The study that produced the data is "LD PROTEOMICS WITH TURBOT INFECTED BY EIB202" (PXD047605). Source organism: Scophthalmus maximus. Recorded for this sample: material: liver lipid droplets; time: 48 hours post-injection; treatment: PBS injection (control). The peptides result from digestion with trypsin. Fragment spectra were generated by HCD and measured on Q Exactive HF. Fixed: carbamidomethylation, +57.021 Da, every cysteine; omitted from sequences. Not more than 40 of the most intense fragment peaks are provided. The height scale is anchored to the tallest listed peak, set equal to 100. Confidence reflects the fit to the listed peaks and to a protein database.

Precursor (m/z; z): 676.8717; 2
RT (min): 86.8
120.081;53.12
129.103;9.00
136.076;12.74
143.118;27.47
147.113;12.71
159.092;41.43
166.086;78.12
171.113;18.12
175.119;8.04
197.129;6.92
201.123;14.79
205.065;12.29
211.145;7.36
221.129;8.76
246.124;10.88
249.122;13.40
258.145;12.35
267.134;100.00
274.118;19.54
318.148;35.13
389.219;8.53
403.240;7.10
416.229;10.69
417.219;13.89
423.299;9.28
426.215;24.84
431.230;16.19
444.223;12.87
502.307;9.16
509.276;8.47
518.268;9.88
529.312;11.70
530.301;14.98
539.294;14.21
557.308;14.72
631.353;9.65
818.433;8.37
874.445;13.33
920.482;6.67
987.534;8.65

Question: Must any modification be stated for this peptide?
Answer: Yes, this peptide carries oxidation on M8.

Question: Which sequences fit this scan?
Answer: GLSWILGM(ox)LVTF
Confidence in the match: near certain, 99%

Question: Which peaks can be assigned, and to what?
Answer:
| m/z | ion |
|---|---|
| 120.081 | Imm-F |
| 143.118 | a2 |
| 159.092 | Imm-W |
| 166.086 | y1 |
| 171.113 | b2 |
| 201.123 | LS internal |
| 205.065 | GM(ox) internal |
| 246.124 | SW-CO internal |
| 249.122 | y2-H2O |
| 258.145 | b3 |
| 267.134 | y2 |
| 274.118 | SW internal |
| 318.148 | LGM(ox) internal |
| 416.229 | a4 |
| 417.219 | GM(ox)LV internal |
| 426.215 | b4-H2O |
| 431.230 | ILGM(ox) internal |
| 444.223 | b4 |
| 529.312 | a5 |
| 539.294 | b5-H2O |
| 557.308 | b5 |
| 874.445 | b8 |
| 987.534 | b9 |